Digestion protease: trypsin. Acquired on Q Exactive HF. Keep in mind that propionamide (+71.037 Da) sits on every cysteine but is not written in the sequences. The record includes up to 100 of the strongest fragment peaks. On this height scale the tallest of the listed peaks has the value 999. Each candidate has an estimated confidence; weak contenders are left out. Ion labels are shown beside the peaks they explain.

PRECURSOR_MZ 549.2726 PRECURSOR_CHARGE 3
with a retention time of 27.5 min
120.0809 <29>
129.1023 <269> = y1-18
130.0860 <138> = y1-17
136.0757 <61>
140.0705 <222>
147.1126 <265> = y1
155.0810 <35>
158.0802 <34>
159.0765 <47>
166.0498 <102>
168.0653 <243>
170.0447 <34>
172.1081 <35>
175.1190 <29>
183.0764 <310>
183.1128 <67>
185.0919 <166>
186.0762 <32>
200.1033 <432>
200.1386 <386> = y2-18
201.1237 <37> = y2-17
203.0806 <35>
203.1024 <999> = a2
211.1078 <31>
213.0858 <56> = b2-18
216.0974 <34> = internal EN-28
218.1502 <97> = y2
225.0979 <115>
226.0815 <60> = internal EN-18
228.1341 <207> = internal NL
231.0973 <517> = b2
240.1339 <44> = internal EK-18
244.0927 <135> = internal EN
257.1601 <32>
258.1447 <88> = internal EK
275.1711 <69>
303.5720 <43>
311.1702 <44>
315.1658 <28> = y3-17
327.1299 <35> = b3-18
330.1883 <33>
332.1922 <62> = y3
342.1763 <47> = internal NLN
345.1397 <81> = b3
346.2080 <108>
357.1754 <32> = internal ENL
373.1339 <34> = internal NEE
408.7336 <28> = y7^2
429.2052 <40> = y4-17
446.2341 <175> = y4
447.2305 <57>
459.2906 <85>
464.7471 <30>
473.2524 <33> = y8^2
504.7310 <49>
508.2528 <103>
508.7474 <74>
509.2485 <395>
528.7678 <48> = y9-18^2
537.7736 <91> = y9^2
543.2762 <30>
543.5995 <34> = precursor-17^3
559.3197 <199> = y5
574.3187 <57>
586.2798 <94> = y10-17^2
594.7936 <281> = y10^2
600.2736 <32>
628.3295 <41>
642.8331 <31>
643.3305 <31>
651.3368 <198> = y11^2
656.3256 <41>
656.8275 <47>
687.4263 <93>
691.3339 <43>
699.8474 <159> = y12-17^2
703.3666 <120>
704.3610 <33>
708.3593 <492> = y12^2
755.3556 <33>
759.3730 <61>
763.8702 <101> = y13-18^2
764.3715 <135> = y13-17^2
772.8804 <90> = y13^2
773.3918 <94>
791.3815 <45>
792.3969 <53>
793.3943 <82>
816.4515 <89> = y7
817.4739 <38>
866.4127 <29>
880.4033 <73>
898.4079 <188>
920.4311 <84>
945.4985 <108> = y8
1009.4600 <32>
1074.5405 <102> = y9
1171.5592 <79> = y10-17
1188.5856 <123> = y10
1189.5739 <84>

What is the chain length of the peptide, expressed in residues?
14 residues in total.

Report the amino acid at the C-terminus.
K, that is, lysine.

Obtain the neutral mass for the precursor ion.
Take the m/z, subtract 1.00728, multiply what remains by 3, and you get 1644.796 Da.

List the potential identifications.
{"TENLNEEEKLNNAK": 0.99}

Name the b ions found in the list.
b2 and b3.